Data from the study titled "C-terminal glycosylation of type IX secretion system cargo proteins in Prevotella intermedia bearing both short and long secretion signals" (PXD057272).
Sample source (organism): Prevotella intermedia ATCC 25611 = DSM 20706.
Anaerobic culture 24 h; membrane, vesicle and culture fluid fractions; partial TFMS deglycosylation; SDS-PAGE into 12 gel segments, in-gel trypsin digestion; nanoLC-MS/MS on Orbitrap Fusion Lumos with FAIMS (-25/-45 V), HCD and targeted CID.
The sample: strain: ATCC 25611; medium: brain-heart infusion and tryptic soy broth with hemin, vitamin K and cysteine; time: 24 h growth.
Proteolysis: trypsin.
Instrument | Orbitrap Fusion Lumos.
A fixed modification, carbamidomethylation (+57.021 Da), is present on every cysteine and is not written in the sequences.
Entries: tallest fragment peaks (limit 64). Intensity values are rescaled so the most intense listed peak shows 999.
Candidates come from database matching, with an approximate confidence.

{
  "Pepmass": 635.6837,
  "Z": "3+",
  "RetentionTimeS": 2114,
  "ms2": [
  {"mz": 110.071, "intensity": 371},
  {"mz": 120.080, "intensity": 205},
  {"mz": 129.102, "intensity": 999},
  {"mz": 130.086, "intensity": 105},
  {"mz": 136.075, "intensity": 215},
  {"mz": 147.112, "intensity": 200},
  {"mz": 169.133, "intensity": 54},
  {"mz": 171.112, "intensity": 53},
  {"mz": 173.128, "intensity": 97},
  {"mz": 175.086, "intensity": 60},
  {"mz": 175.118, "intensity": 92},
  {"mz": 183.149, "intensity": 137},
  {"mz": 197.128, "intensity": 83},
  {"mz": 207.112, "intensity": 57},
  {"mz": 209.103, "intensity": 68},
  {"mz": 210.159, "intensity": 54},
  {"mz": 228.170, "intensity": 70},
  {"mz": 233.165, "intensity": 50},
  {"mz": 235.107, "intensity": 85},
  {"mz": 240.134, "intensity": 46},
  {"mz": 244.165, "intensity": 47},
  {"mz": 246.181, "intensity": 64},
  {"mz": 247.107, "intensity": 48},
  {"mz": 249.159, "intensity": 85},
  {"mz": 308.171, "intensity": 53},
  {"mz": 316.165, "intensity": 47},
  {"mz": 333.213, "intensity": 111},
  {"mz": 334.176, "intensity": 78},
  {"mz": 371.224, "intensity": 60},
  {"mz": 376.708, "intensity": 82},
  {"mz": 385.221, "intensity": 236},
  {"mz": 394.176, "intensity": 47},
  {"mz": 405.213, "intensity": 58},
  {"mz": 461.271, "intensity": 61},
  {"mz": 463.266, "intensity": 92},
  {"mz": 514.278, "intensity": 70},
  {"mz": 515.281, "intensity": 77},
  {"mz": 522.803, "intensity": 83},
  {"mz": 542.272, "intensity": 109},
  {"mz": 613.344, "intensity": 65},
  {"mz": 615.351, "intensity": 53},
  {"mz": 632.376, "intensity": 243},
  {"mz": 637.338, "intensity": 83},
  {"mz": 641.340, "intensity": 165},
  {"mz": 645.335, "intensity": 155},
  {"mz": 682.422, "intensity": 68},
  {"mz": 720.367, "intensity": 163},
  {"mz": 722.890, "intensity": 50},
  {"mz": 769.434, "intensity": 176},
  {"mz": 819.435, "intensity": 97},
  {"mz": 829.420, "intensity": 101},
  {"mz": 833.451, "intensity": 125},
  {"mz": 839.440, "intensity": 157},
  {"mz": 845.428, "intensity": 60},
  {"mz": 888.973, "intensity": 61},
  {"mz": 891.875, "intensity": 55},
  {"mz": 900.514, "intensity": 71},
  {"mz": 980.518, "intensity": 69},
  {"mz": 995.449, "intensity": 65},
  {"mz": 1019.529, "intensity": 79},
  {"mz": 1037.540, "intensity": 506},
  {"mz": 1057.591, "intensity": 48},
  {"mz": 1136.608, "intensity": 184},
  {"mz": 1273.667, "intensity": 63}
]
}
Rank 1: KVSFVAHVGFLGW[Oxidation]QSVK (0.75)
Peak assignments: 110.071 imm H | 120.080 imm F | 129.102 y1-H2O | 130.086 y1-NH3 | 147.112 y1 | 171.112 internal VA | 207.112 internal SF-CO | 209.103 internal AH | 210.159 b2-H2O | 228.170 b2 | 235.107 internal SF | 246.181 y2 | 308.171 internal VAH | 316.165 internal VSF-H2O | 333.213 y3 | 334.176 internal VSF | 376.708 b7-NH3(2+) | 385.221 b7(2+) | 405.213 internal SFVA | 461.271 y4 | 463.266 b9(2+) | 613.344 b12-NH3(2+) | 615.351 b6-NH3 | 632.376 b6 | 637.338 y11(2+) | 645.335 y5-H2O | 720.367 y6 | 722.890 b13(2+) | 769.434 b7 | 833.451 y7 | 839.440 y15(2+) | 888.973 y16(2+) | 980.518 y8 | 1019.529 y9-H2O | 1037.540 y9 | 1136.608 y10 | 1273.667 y11